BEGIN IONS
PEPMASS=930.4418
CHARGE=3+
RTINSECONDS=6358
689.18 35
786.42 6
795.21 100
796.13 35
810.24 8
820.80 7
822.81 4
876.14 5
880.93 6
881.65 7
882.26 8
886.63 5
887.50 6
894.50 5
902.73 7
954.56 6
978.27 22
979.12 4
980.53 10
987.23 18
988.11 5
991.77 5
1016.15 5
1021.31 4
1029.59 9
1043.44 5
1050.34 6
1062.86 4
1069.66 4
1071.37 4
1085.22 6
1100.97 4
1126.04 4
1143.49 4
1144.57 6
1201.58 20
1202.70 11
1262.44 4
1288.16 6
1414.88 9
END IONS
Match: NTDGDWKPN(+0.98)GDPDYLRNAVLGSLDR
Probability: 0.50
Next best: NTDGDWKPNGDPDYLRN(+0.98)AVLGSLDR [0.10]; N(+0.98)TDGDWKPNGDPDYLRNAVLGSLDR [0.10]; none of these [0.30]
Annotation for the leading candidate: 689.18 (y12^2+ or b6), 795.21 (y14^2+), 880.93 (y16^2+), 978.27 (y18-18^2+), 980.53 (b17^2+), 987.23 (y18^2+), 1016.15 (b18^2+), 1029.59 (b9), 1201.58 (b11), 1202.70 (b11 isotope)

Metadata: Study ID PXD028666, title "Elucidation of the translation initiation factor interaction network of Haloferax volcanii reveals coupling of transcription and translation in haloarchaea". The sample was prepared from Haloferax volcanii. Recorded for this sample: material: cytoplasmic extract, nickel affinity eluate; extract: His6-tag co-affinity isolation, tryptic digest. Digestion enzyme: trypsin. Fragmentation: CID; instrument: LTQ Orbitrap Velos. Fragment masses are of low resolution, good to about 0.5 m/z.